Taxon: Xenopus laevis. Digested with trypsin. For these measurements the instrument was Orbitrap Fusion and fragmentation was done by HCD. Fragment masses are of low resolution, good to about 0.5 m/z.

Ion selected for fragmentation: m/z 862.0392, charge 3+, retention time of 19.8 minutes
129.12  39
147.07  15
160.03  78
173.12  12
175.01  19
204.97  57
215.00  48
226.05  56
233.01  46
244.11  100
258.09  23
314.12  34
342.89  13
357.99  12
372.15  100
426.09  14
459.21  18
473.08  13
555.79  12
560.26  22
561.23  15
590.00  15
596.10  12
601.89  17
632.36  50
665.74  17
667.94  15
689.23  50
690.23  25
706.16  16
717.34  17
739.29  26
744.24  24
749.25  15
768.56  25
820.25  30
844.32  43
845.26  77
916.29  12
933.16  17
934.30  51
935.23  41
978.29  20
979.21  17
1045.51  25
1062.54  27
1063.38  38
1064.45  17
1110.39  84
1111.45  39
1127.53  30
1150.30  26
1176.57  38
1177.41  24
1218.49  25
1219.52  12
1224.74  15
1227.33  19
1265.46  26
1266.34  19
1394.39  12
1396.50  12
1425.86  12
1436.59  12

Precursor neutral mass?
2583.096 Da, the result of (m/z minus 1.00728) times 3.

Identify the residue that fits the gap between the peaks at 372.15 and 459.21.
The match is serine (S): gap 87.06, residue mass 87.03.

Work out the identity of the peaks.
y1 +K = 147.07; y2 +P = 244.11; y3 +Q = 372.15; y4 +S = 459.21; y5 +T = 560.26; y6 +E = 689.23; y7 +M = 820.25; y8 +N = 934.30; y9 +E = 1063.38; y10 +S = 1150.30; y11 +D = 1265.46; y12 +E = 1394.39; y17³⁺ = 665.74; y20²⁺ +VEE = 1176.57; y21²⁺ +T = 1227.33; b2 +MT = 233.01; y1-H2O = 129.12; y2-H2O = 226.05; b2-H2O = 215.00; b3-H2O = 314.12; a2 = 204.97; b8-NH3 or y8-H2O = 916.29; y18²⁺ or b9 = 1062.54; y21-NH3²⁺ or y21-H2O²⁺ = 1218.49; y6 isotope = 690.23; y9 isotope = 1064.45; y11 isotope = 1266.34

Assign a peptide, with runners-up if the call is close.
MTVEEKSQEQEDSENMETSQPK
How sure: very strong, 99%
Other contenders: none found

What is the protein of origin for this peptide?
ADP-ribose glycohydrolase MACROD2 (macrod2, Q6PAV8), residues 352 to 373; it is shared, with other genes numbering 1.

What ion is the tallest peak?
m/z 372.15 is labelled y3, which refers to the last 3 residues (QPK), charge 1+.

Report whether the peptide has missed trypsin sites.
1, on the C-terminal side of K6.

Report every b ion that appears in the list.
b2.